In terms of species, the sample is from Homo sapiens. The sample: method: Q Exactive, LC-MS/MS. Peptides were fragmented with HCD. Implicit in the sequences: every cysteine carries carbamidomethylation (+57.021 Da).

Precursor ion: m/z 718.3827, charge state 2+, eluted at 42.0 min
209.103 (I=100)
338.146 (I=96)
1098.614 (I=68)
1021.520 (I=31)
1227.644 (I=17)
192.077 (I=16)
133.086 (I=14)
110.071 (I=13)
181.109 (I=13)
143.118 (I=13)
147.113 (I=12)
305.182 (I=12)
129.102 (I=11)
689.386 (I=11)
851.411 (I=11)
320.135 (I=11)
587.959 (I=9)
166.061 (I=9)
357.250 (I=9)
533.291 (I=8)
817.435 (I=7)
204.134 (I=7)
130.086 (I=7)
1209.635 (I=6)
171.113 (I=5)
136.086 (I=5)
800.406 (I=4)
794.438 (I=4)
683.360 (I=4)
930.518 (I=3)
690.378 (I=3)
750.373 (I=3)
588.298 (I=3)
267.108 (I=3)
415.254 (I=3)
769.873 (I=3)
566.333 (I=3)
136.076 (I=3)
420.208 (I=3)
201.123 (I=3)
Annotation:
- 110.071: imm H
- 129.102: y1-18
- 130.086: y1-17
- 147.113: y1
- 181.109: a2
- 204.134: y2
- 209.103: b2
- 267.108: internal-HE
- 305.182: y3
- 320.135: b3-18
- 338.146: b3
- 420.208: y4
- 533.291: y5
- 566.333: internal-PAIQGV
- 689.386: y7
- 800.406: y8-17
- 817.435: y8
- 930.518: y9
- 1098.614: y11
- 1209.635: y12-18
Candidate: AHEPAIQGVLDTGK
Posterior probability: 0.99
Molecular formula: C62H102N18O21 | Organism: Homo sapiens | Precursor neutral mass: 1434.751 Da | Order not fixed by the main ion series: A1-H2, P4-A5, G8-V9